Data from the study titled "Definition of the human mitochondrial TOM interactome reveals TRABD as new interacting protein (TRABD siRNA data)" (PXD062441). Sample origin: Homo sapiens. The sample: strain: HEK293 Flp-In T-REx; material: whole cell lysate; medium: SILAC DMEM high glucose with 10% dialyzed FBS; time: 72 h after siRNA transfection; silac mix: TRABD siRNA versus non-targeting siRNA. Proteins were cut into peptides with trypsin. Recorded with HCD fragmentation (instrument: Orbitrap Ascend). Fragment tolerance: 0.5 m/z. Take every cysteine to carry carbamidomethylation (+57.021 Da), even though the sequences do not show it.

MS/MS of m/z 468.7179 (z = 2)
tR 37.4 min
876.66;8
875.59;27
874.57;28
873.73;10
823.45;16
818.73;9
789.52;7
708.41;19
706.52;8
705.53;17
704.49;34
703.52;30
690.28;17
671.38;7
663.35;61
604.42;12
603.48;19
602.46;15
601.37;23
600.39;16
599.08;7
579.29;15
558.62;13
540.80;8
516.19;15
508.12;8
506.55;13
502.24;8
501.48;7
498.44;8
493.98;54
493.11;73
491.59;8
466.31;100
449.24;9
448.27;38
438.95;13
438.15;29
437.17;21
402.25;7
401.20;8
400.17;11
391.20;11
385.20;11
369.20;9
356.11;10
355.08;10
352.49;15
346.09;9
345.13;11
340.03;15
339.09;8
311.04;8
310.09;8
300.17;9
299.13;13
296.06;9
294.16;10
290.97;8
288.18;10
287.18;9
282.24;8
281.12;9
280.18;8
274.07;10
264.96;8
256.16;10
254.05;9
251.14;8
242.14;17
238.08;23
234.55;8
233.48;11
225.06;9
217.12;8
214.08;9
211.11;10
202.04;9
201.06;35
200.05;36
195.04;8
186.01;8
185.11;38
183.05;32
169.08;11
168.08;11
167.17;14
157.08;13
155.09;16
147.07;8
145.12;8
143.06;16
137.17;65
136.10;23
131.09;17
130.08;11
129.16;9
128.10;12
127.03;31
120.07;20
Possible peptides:
#1 LCFMEAR(+10.01) [highly likely, 90%]
Monoisotopic mass: 935.4233 Da; Mass error: -2.2 ppm; Share of listed intensity explained: 12%; Bonds covered: 5 of 6; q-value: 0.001; Protein match: KIF-binding protein (KIFBP, Q96EK5); Location: 264-270; Species: Homo sapiens; Neutral mass: 935.421 Da; Order taken from the database: E5-A6
Interpreted peaks: 663.35: y5 | 185.11: y1 | 120.07: imm. F | 823.45: y6 | 516.19: y4 | 167.17: y1-18 | 385.20: y3 | 274.07: b2 | 256.16: y2 or b2-18